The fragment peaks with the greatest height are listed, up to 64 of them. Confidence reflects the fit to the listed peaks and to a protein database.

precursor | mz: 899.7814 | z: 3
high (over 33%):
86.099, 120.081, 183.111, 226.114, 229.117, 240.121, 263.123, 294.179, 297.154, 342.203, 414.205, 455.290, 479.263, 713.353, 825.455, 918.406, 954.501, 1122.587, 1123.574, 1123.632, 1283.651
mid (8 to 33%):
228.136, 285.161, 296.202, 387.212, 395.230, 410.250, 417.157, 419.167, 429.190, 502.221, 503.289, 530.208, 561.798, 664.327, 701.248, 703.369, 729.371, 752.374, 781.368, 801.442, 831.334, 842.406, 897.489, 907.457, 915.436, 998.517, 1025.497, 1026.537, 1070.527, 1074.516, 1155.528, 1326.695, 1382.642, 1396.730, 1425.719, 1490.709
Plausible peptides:
- IDILINC[+57.0215]AAGNFLC[+57.0215]PAGALSFNAFK [0.90]
Molecular formula: C122H189N31O34S2; Precursor mass error: -8.6 ppm; Matched intensity: 39%; Bonds covered: 10 of 24; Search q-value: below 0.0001; Precursor neutral mass: 2696.322 Da
Identified fragments: [(86.099, "immonium L/I"), (120.081, "immonium F"), (183.111, "y(3)++"), (229.117, "b(2)+"), (294.179, "y(2)+"), (297.154, "int PAGA"), (342.203, "b(3)+"), (455.290, "b(4)+"), (479.263, "y(4)+"), (561.798, "y(11)++"), (713.353, "y(6)+"), (897.489, "y(8)+"), (954.501, "y(9)+"), (1122.587, "y(11)+"), (1283.651, "y(24)-H2O++")]

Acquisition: The sample is from Homo sapiens. Recorded for this sample: material: induced pluripotent stem cells; strain: 32R1-P32. Digestion enzyme: trypsin. MS/MS acquired on TripleTOF 5600.